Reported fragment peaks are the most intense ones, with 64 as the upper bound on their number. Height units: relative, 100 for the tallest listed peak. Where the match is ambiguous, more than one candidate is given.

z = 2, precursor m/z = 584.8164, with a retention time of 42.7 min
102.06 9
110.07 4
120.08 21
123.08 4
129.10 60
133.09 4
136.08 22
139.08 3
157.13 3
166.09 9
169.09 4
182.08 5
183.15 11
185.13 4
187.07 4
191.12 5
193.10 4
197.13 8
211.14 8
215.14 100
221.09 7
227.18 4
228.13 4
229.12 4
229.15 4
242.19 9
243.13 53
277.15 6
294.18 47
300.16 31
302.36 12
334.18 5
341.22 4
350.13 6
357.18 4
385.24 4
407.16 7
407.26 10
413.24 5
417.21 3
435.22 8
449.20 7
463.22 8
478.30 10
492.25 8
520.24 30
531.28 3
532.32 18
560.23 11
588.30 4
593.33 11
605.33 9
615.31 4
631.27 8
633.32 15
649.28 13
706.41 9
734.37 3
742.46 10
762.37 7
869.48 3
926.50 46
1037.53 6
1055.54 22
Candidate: IEGYLDAIKF
Reliability: confident, 99%
Lower-ranked matches: none found
Modifications: none | Elemental formula: C56H85N11O16 | Monoisotopic mass: 1167.6176 Da | Precursor error: +0.6 ppm | Share of listed intensity explained: 63% | Bonds covered: 9 of 9 | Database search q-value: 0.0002 | Observed mass: 1167.618 Da
Assignments: {"102.06": "immonium E", "120.08": "immonium F", "136.08": "immonium Y", "157.13": "internal AI-CO", "166.09": "y1+", "185.13": "internal AI", "187.07": "internal EG", "193.10": "internal GY-CO", "215.14": "a2+", "221.09": "internal GY", "229.12": "internal LD", "242.19": "internal IK", "243.13": "b2+", "277.15": "y2-NH3+", "294.18": "y2+", "300.16": "b3+", "334.18": "internal GYL", "350.13": "internal EGY", "407.26": "y3+", "413.24": "internal LDAI", "435.22": "a4+", "449.20": "internal GYLD", "463.22": "b4+", "478.30": "y4+", "593.33": "y5+", "706.41": "y6+", "734.37": "a7+", "762.37": "b7+", "869.48": "y7+", "926.50": "y8+", "1037.53": "y9-H2O+", "1055.54": "y9+"}

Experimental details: The material is from Legionella pneumophila. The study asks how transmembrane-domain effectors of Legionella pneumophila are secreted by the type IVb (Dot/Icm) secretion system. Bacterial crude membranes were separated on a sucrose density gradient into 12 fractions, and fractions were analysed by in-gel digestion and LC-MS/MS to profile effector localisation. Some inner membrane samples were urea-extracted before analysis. The enzyme used for digestion was trypsin. Data were collected with HCD fragmentation on Q Exactive.